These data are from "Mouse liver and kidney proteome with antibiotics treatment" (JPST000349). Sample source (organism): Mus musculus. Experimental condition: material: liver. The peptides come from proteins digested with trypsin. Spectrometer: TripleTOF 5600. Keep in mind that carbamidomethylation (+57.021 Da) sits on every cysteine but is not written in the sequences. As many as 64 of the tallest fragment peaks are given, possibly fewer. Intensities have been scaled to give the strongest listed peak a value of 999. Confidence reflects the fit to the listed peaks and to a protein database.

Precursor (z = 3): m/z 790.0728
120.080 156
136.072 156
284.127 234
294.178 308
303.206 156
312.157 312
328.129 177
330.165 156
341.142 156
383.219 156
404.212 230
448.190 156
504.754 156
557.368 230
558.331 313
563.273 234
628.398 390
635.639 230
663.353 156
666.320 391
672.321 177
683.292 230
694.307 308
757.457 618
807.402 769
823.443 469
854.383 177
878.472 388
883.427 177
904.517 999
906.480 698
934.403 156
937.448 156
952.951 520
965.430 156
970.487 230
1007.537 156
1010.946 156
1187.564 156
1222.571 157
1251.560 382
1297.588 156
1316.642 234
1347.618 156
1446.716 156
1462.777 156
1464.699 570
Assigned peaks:
557.368  y5
628.398  y6 +A
757.457  y7 +E
904.517  y8 +F
563.273  b4
694.307  b5 +M
807.402  b6 +L
906.480  b7 +V
1464.699  b12
1347.618  b11-H2O
1446.716  b12-H2O
666.320  a5
878.472  a7
312.157  int VTE-H2O
330.165  int VTE
120.080  F immonium
Peptide call: RFVCMLVTEDNVFEAPTLVK
Reliability: 0.90
Mods: only the fixed ones; Monoisotopic mass: 2367.1967 Da; Precursor mass error: -0.0 ppm; Share of listed intensity explained: 50%; Species: Mus musculus; Neutral mass: 2367.197 Da; Residues the ladder does not order: R1-C4, T8-V12, P16-K20